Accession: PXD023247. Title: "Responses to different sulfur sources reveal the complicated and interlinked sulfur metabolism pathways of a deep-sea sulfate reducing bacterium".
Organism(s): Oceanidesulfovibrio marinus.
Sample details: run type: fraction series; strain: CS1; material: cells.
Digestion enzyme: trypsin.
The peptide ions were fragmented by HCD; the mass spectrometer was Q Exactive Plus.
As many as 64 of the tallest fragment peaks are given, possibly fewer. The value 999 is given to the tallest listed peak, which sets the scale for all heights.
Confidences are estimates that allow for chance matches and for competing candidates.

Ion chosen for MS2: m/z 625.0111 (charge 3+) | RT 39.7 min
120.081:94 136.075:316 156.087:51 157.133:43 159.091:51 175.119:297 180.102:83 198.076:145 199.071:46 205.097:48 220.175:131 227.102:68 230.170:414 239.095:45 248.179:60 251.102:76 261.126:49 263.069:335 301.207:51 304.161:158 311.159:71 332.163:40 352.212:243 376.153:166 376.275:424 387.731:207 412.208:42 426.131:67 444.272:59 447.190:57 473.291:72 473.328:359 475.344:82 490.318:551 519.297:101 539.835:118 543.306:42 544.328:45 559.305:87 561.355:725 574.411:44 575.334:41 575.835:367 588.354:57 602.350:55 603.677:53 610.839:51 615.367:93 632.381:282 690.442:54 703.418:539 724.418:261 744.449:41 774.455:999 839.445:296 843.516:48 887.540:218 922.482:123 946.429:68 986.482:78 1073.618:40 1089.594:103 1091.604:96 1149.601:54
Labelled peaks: 376.275 = y1 +K[TMT6plex], 490.318 = y2 +N, 561.355 = y3 +A, 724.418 = y4 +Y, 839.445 = y5 +D, 986.482 = y6 +M[Oxidation], 519.297 = b3 +[TMT6plex]-STT, 632.381 = b4 +L, 703.418 = b5 +A, 774.455 = b6 +A, 887.540 = b7 +I, 1149.601 = b9 +M[Oxidation]D, 473.291 = y2-NH3, 544.328 = y3-NH3, 922.482 = y6-CH4SO, 603.677 = precursor-CH4SO+++, 261.126 = int. IM[Oxidation], 263.069 = int. M[Oxidation]D, 332.163 = int. AIM[Oxidation], 376.153 = int. IM[Oxidation]D, 426.131 = int. M[Oxidation]DY, 447.190 = int. AIM[Oxidation]D, 136.075 = imm Y, 230.170 = whole tag
ID: [TMT6plex]-STTLAAIM[Oxidation]DYANK[TMT6plex], very strong, 99%
Mods: a TMT 6/10/11-plex tag on the N-terminus, oxidation on M8 and a TMT 6/10/11-plex tag on K13
Formula: C76[13C]8H139N17[15N]2O26S
Calculated mass: 1872.0068 Da
Error: +2.5 ppm
Bonds covered: 10 of 12
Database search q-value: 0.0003
Precursor neutral mass: 1872.011 Da
Order not shown by the fragments: S1-T3